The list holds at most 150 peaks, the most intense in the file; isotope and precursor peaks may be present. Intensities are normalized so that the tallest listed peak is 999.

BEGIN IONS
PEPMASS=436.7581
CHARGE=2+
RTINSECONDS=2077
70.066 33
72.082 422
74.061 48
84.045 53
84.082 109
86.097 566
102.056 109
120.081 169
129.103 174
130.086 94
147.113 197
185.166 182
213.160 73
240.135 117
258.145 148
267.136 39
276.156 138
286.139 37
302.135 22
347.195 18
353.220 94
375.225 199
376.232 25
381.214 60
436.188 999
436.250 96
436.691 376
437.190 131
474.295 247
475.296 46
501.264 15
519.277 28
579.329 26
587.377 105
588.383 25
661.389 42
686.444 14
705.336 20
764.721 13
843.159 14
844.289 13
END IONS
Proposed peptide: EGVIVVEK
Conf.: very high
Elemental formula: C39H69N9O13 | Calculated mass: 871.5015 Da | Matched intensity: 57% | Protein: 40S ribosomal protein S10, putative (PF3D7_0719700, Q8IBQ5) | Residues: 29-36 | Protein's organism: Plasmodium falciparum
Identified fragments:
72.082,immonium V
84.045,immonium E-H2O
84.082,immonium K-NH3
86.097,immonium L/I
102.056,a1
129.103,y1-H2O
130.086,y1-NH3
147.113,y1
185.166,internal VI-CO
213.160,internal VI
258.145,a3
276.156,y2
286.139,b3
375.225,y3
376.232,y3 13C
381.214,b4-H2O
474.295,y4
475.296,y4 13C
587.377,y5
588.383,y5 13C
686.444,y6

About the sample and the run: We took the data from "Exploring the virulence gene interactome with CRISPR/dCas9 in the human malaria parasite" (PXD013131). The material is from Plasmodium falciparum 3D7. The study identifies proteins associated with var virulence gene regulatory elements in Plasmodium falciparum by targeting a tagged, catalytically inactive Cas9 to var promoters or introns, cross-linking, and immunoprecipitating chromatin for label-free proteomics. A non-targeted dCas9 strain served as background control, with replicate immunoprecipitations per strain. Sample details: strain: 3D7. Proteolysis was carried out with trypsin. Peptides were fragmented with HCD and the spectra were recorded on Q Exactive HF-X.